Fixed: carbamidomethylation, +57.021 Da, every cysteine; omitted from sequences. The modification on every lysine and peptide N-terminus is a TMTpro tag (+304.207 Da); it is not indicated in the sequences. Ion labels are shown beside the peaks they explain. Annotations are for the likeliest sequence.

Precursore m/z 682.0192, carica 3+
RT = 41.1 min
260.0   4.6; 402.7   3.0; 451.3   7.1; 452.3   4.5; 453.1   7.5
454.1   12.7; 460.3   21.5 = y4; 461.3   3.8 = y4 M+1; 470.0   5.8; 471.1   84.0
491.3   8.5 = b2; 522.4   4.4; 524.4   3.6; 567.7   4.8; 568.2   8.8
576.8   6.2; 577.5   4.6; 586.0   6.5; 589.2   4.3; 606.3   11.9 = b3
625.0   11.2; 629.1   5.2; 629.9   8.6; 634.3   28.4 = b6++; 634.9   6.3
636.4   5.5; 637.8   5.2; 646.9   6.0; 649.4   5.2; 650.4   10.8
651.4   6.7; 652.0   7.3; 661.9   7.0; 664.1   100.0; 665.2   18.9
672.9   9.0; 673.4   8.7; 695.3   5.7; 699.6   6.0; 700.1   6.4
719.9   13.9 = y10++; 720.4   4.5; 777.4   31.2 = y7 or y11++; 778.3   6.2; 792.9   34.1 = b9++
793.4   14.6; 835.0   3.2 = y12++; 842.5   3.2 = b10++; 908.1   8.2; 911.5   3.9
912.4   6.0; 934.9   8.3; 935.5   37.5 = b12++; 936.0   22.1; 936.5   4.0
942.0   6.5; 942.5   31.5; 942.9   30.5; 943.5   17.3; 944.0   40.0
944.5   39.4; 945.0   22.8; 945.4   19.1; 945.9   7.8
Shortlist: {"ADDKNDTTDVADR": "confident, 99%"}
Modifications: only the fixed ones | Molecular formula: C71[13C]14H140N20[15N]4O33 | Error: -0.4 ppm | Matched intensity: 22% | Cleavages seen: 7 of 12 | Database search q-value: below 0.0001 | Protein match: Teichoic acid export ATP-binding protein TagH (KY5_7132, A0A291QK03) | Species: Streptomyces formicae | Observed mass: 2043.036 Da

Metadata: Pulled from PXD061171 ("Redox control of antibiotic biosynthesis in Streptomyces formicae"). The material is from Streptomyces formicae. Cleavage enzyme: trypsin. The instrument in this experiment was Orbitrap Eclipse; ions were fragmented by CID. The fragment scans are low resolution (about ±0.5 m/z).